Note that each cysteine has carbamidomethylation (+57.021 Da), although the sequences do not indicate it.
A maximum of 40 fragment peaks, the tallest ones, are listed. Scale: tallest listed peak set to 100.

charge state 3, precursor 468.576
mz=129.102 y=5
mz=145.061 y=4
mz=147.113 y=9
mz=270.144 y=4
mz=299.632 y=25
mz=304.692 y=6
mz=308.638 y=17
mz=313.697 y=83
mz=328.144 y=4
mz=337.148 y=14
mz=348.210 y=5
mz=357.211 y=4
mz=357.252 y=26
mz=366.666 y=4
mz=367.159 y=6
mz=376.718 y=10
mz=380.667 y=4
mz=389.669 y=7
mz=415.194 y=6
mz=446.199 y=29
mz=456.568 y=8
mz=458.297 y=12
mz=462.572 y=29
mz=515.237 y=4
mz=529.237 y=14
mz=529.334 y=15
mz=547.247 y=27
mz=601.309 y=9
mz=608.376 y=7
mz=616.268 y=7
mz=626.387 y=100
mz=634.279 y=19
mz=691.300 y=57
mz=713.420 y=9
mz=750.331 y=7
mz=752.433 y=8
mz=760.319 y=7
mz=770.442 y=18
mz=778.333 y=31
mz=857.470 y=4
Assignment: RSSDTSGSPATPLK
Chance of being right: 0.99
Chemical formula: C57H98N18O23
Calculated monoisotopic mass: 1402.7052 Da
Neutral mass: 1402.706 Da
Residues whose order the peaks leave open: R1-D4, P12-L13
Explained peaks:
  129.102 y(1)-H2O
  145.061 internal SG
  147.113 y(1)
  270.144 internal PAT
  304.692 y(6)-H2O^2
  308.638 b(6)-H2O^2
  313.697 y(6)^2
  337.148 b(7)-H2O^2
  348.210 y(7)-H2O^2
  357.211 y(7)^2
  357.252 y(3)
  376.718 y(8)-H2O^2
  380.667 b(8)-H2O^2
  389.669 b(8)^2
  446.199 b(4)
  458.297 y(4)
  462.572 precursor-H2O^3
  515.237 b(11)-H2O^2
  529.237 b(5)-H2O
  529.334 y(5)
  547.247 b(5)
  608.376 y(6)-H2O
  616.268 b(6)-H2O
  626.387 y(6)
  634.279 b(6)
  691.300 b(7)
  713.420 y(7)
  752.433 y(8)-H2O
  760.319 b(8)-H2O
  770.442 y(8)
  778.333 b(8)
  857.470 y(9)

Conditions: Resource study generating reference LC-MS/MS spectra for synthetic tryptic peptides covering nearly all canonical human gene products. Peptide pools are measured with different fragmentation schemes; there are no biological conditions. Fragmentation used: HCD. Source: synthetic peptides.